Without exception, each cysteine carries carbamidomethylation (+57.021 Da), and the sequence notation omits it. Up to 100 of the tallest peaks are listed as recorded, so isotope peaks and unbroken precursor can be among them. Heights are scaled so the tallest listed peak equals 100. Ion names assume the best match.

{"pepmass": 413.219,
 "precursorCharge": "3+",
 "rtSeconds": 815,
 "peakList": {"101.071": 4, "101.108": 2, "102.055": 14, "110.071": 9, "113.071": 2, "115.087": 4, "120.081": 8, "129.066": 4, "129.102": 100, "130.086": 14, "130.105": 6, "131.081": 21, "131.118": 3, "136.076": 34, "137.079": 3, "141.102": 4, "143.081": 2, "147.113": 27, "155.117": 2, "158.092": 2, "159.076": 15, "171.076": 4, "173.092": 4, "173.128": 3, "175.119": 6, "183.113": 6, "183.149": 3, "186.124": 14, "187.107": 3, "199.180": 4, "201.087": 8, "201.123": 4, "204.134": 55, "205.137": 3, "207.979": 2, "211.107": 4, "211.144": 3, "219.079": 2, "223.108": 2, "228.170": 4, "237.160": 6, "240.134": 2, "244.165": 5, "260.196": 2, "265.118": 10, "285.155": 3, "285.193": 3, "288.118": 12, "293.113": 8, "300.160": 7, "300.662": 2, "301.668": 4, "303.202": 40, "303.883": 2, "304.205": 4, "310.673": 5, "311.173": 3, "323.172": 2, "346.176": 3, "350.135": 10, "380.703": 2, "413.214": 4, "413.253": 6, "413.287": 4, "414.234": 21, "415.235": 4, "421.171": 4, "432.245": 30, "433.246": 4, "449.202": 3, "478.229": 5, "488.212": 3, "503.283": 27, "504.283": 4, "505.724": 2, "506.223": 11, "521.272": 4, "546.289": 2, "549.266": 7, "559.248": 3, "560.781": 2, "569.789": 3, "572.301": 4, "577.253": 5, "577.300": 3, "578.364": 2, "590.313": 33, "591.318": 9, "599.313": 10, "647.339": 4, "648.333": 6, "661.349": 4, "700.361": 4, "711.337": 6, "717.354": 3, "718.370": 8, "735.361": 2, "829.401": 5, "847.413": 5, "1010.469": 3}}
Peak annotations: 129.102 [y1-H2O]; 204.134 [y2]; 303.202 [y3]; 136.076 [immonium Y]; 590.313 [y6]; 432.245 [y4]; 503.283 [y5]; 147.113 [y1]; 131.081 [AS-CO internal]; 414.234 [y4-H2O]; 159.076 [AS internal]; 130.086 [y1-NH3]; 102.055 [immonium E]; 186.124 [y2-H2O]; 288.118 [SAE internal]; 350.135 [YEG internal]; 265.118 [YE-CO internal]; 591.318 [y6 isotope]; 201.087 [AE internal]; 718.370 [y8]; 293.113 [YE internal]; 130.105 [y1-H2O isotope]; 648.333 [b6]; 478.229 [KYEG internal]; 829.401 [y9-H2O]; 847.413 [y9]; 101.071 [GA-CO internal]; 304.205 [y3 isotope]; 129.066 [GA internal]; 700.361 [y8-H2O]; 228.170 [b2]; 173.092 [AE-CO internal]; 421.171 [YEGA internal]; 415.235 [y4-H2O isotope]; 572.301 [y6-H2O]; 504.283 [y5 isotope]; 433.246 [y4 isotope]; 661.349 [y7]; 137.079 [immonium Y isotope]; 569.789 [y11 2+]; 211.144 [b2-NH3]; 1010.469 [y10]; 187.107 [y2-NH3]; 717.354 [b7-H2O]; 577.300 [b5]; 205.137 [y2 isotope]; 285.193 [y3-H2O]; 735.361 [b7]; 560.781 [y11-H2O 2+]; 101.108 [immonium K]
First choice: VKYEGASAEVGK - 0.99
Modifications: none | Molecular formula: C54H88N14O19 | Calculated monoisotopic mass: 1236.6350 Da | Explained intensity: 76% | Bonds covered: 11 of 11 | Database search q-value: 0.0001 | Protein: Uveal autoantigen with coiled-coil domains and ankyrin repeats (UACA, Q9BZF9) | Position in protein: 551-562 | Species: Homo sapiens | Residues the ladder does not order: none

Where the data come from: The sample was taken from Homo sapiens. Recorded for this sample: material: right atrium biopsy; clinical group: mitral valve regurgitation; fraction: 4. Proteins were cut into peptides with trypsin. The instrument in this experiment was Q Exactive; ions were fragmented by HCD.